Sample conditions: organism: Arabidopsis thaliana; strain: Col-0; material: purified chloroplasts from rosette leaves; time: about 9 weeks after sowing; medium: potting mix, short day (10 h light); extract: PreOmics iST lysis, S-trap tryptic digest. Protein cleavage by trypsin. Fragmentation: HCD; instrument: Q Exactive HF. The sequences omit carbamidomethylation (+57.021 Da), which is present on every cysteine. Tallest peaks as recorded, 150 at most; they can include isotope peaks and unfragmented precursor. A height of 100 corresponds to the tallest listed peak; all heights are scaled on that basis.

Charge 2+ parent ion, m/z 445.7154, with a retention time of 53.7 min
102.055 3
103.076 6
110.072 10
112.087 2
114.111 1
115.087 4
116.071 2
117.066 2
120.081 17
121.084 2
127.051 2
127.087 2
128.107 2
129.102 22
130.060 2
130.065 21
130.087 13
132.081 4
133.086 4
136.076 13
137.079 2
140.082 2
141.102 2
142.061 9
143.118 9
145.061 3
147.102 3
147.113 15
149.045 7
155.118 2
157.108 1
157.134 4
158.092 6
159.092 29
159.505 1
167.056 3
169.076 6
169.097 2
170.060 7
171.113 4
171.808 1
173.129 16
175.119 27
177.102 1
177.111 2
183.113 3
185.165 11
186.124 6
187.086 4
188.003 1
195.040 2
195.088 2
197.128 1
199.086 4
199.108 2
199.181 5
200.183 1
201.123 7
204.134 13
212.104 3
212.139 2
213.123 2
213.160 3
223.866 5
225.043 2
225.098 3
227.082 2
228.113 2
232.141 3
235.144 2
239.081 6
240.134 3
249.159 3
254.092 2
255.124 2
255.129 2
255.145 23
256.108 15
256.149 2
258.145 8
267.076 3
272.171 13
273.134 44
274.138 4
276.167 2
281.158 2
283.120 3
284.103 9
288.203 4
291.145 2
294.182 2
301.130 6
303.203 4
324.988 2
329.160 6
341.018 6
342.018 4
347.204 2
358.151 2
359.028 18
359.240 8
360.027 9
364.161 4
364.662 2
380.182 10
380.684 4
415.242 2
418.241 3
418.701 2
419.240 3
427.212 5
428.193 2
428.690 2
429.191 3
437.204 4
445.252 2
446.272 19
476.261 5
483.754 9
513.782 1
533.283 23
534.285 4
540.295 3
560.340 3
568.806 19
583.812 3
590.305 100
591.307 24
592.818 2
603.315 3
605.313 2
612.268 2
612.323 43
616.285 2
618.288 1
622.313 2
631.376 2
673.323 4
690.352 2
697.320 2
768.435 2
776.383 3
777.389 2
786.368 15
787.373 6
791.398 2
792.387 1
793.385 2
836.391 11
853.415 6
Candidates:
1) NWGGGFPR, 0.99
Modified residues: none
Calculated monoisotopic mass: 889.4195 Da
Error: -3.6 ppm
Matched intensity: 38%
Bond coverage: 6 of 7
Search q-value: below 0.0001
Interpreted peaks: 112.087 imm R-NH3, 120.081 imm F, 121.084 imm F M+1, 157.108 y1-H2O, 158.092 y1-NH3, 159.092 imm W, 175.119 y1, 255.145 y2-NH3, 256.149 y2-NH3 M+1, 272.171 y2, 273.134 a2, 274.138 a2 M+1, 283.120 b2-H2O, 284.103 b2-NH3, 301.130 b2, 358.151 b3, 380.182 y7-NH3++, 380.684 y7-NH3++ M+1, 437.204 prec-NH3++, 476.261 y4, 533.283 y5, 534.285 y5 M+1, 590.305 y6, 591.307 y6 M+1, 776.383 y7, 777.389 y7 M+1